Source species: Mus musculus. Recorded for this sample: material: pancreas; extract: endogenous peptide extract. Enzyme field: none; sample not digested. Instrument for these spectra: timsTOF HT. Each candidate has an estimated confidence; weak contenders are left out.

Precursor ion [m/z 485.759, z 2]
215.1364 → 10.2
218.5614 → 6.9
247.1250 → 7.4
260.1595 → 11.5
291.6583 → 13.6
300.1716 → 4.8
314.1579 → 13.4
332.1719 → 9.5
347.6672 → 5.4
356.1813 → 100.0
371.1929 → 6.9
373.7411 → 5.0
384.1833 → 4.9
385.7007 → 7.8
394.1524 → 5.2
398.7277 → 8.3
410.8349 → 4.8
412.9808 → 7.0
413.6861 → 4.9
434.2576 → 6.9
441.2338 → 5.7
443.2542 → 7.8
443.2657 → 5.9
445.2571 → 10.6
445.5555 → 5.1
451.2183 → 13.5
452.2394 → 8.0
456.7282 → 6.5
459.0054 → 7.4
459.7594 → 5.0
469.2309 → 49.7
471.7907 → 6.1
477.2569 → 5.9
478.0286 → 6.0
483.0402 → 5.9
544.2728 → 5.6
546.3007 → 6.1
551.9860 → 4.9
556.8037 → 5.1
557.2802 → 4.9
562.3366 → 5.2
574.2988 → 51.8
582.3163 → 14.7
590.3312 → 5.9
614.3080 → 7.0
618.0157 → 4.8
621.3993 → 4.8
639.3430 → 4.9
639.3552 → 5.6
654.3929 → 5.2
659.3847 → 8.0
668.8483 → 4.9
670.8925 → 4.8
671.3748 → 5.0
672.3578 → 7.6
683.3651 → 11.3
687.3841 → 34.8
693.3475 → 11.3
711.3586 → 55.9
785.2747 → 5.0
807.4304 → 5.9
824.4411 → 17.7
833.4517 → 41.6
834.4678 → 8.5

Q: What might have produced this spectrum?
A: HPPHIEIQ
Reliability: very strong, 99%
Lower-ranked matches: none in contention

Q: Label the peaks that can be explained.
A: 356.18 (b6^2+), 711.36 (b6), 574.30 (int(PPHIE)), 469.23 (b4), 833.45 (y7), 687.38 (int(PPHIEI)), 824.44 (b7), 582.32 (b5), 291.66 (b5^2+), 451.22 (b4-18), 314.16 (b3-18), 260.16 (y2), 683.37 (a6), 693.35 (b6-18), 445.26 (int(PPHI)), 332.17 (b3), 371.19 (y3-18), 590.33 (int(PHIEI)), 441.23 (a4), 639.34 (y5)

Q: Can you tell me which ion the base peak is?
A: m/z 356.1813, ion b6^2+, the first 6 residues (HPPHIE), charge 2+.